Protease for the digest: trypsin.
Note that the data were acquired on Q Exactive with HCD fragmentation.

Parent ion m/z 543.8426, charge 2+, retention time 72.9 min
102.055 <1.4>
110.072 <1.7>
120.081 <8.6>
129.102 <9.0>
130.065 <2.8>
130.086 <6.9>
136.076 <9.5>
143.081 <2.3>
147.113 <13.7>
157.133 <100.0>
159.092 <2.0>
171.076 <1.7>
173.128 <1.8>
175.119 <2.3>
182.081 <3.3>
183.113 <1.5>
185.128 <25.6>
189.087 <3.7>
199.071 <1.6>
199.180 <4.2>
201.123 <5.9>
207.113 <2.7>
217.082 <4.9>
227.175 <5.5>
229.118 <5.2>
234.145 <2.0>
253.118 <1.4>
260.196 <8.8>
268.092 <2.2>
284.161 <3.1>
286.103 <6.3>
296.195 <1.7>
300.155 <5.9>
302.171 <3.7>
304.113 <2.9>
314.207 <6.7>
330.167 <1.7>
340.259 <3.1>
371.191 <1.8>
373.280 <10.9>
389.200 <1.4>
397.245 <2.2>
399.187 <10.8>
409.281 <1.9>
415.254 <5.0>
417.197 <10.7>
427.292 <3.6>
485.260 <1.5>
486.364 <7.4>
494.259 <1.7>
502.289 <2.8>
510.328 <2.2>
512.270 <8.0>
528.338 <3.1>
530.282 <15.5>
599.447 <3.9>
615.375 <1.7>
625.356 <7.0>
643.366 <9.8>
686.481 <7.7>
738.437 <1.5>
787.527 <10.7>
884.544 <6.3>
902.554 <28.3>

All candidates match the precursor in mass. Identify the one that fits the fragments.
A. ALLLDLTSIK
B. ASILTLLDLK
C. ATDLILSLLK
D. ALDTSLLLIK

Answer: D

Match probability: 99%
What each peak is: 129.102 y1-H2O, 130.086 y1-NH3, 147.113 y1, 157.133 a2, 171.076 int TS-H2O, 173.128 int SL-CO, 183.113 int SL-H2O, 185.128 b2, 189.087 int TS, 199.071 int DT-H2O, 199.180 int LL-CO, 201.123 int SL, 217.082 int DT, 227.175 int LL, 229.118 int LD, 260.196 y2, 284.161 int TSL-H2O, 286.103 int DTS-H2O, 296.195 int SLL-H2O, 300.155 b3, 302.171 int TSL, 304.113 int DTS, 314.207 int SLL, 330.167 int LDT, 340.259 int LLL, 373.280 y3, 415.254 int TSLL, 417.197 int LDTS, 427.292 int SLLL, 486.364 y4, 599.447 y5, 686.481 y6, 787.527 y7, 884.544 y8-H2O, 902.554 y8